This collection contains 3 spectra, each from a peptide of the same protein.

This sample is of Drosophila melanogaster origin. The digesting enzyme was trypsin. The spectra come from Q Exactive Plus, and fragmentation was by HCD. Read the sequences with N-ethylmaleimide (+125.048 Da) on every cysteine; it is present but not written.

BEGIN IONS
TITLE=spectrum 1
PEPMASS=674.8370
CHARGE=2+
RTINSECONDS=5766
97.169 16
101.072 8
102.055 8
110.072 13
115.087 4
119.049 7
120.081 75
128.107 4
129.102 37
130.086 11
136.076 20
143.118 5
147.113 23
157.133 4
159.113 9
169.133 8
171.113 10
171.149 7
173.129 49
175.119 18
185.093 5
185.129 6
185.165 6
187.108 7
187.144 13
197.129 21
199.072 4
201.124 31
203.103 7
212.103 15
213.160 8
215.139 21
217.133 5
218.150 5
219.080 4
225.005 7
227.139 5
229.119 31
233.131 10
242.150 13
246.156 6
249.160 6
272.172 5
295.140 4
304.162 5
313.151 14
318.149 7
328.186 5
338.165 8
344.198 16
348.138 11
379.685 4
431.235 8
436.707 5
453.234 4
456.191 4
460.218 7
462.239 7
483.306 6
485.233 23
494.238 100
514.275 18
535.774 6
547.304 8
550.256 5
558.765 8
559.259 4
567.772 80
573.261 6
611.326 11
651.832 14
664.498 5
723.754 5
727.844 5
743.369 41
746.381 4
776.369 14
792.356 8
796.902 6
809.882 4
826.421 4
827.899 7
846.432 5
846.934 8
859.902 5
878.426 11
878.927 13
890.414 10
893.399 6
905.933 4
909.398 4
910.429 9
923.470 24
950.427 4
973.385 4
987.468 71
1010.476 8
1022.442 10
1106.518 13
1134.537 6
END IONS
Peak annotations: y1 = 175.12, y2 = 246.16, y4 = 431.24, y6²⁺ = 338.17, y7 = 776.37, y8 = 890.41, y9 = 987.47, y9²⁺ = 494.24, y10 = 1134.54, y10²⁺ = 567.77, b2 = 215.14, y5-CH4SO = 514.28, y6-CH4SO = 611.33, y7-H2O²⁺ = 379.69, y8-CH4SO = 826.42, y8-H2O²⁺ = 436.71, y9-CH4SO = 923.47, y9-CH4SO²⁺ = 462.24, y9-H2O²⁺ = 485.23, y10-CH4SO²⁺ = 535.77, y10-H2O²⁺ = 558.77, y10-NH3²⁺ = 559.26, b2-H2O = 197.13, b3-H2O = 344.20, a2 = 187.14, int(PNT-H2O) = 295.14, int(PNT) = 313.15, int(TFPN) = 460.22, Imm-Q = 101.07, Imm-F = 120.08
Putative peptide: LTFPNTPM(+15.99)GQAR
Reliability: 99%

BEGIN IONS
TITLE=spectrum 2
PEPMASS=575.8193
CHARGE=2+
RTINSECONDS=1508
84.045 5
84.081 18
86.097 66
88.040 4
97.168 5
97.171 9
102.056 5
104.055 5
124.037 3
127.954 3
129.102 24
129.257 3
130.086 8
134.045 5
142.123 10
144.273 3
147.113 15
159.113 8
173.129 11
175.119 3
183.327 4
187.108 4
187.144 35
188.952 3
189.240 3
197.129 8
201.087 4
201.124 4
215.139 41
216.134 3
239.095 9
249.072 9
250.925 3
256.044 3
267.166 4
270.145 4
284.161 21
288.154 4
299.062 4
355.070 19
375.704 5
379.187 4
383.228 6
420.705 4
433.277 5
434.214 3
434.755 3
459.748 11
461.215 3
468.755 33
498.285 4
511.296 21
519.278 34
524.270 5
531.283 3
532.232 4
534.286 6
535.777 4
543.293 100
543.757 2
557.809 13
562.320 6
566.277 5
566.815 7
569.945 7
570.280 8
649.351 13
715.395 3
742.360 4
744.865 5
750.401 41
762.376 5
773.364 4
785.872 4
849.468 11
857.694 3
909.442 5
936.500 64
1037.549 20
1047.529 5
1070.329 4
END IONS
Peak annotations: y1 = 147.11, y4 = 433.28, y5 = 562.32, y6 = 649.35, y7 = 750.40, y7²⁺ = 375.70, y8 = 849.47, y9 = 936.50, y9²⁺ = 468.76, y10 = 1037.55, y10²⁺ = 519.28, b2 = 215.14, y1-H2O = 129.10, y1-NH3 = 130.09, y9-H2O²⁺ = 459.75, b2-H2O = 197.13, b3-H2O = 284.16, b4-H2O = 383.23, a2 = 187.14, parent-H2O²⁺ = 566.82, int(SV-CO) = 159.11, int(VT-CO) = 173.13, int(SV) = 187.11, int(EA) = 201.09, int(VT) = 201.12, int(SK) = 216.13, int(TSV-H2O) = 270.15, int(TSV) = 288.15, Imm-E-H2O = 84.05, Imm-K-NH3 = 84.08, Imm-L/I = 86.10, Imm-E = 102.06
Putative peptide: ITSVTSEASKK
Reliability: 99%

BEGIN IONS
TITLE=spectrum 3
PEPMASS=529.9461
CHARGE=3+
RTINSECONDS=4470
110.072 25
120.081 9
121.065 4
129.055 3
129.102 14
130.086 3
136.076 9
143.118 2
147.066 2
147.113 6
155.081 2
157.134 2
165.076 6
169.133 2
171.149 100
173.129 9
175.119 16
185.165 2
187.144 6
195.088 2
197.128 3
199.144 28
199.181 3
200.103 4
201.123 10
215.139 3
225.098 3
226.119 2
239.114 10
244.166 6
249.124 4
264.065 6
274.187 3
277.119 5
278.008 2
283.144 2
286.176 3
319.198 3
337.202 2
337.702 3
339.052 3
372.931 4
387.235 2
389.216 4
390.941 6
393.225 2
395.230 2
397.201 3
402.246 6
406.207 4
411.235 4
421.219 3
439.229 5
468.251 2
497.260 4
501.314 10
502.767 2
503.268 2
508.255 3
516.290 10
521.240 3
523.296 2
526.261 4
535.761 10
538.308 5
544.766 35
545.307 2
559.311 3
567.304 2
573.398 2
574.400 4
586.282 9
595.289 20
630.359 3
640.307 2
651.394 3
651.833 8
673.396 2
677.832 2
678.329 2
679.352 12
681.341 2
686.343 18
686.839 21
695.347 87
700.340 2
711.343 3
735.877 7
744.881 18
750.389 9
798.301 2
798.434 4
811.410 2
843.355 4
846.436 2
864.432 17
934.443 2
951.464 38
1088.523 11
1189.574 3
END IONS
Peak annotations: y1 = 175.12, y2 = 274.19, y3 = 402.25, y4 = 516.29, y5 = 679.35, y6 = 750.39, y7 = 864.43, y8 = 951.46, y9 = 1088.52, y9²⁺ = 544.77, y10 = 1189.57, y10²⁺ = 595.29, y11²⁺ = 651.83, y12²⁺ = 695.35, y13²⁺ = 744.88, b2 = 199.14, b3 = 286.18, y8-NH3 = 934.44, y9-H2O²⁺ = 535.76, y10-H2O²⁺ = 586.28, y12-H2O²⁺ = 686.34, y12-NH3²⁺ = 686.84, y13-H2O²⁺ = 735.88, a2 = 171.15, int(SL-CO) = 173.13, int(LT-CO) = 187.14, int(LT-H2O) = 197.13, int(SL) = 201.12, int(LT) = 215.14, int(HS) = 225.10, int(TH) = 239.11, int(SLTH) = 439.23, Imm-H = 110.07, Imm-Y = 136.08
Putative peptide: VVSLTHSNAYNQVR
Reliability: 99%

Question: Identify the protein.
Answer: ADD domain-containing protein 1, isoform A (ADD1, A1Z8R2).

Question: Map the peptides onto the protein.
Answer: LTFPNTPMGQAR (528-539), VVSLTHSNAYNQVR (560-573), ITSVTSEASKK (678-688).

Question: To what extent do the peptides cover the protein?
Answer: Of the 1199 residues in the protein, the peptides cover 37, or 3%.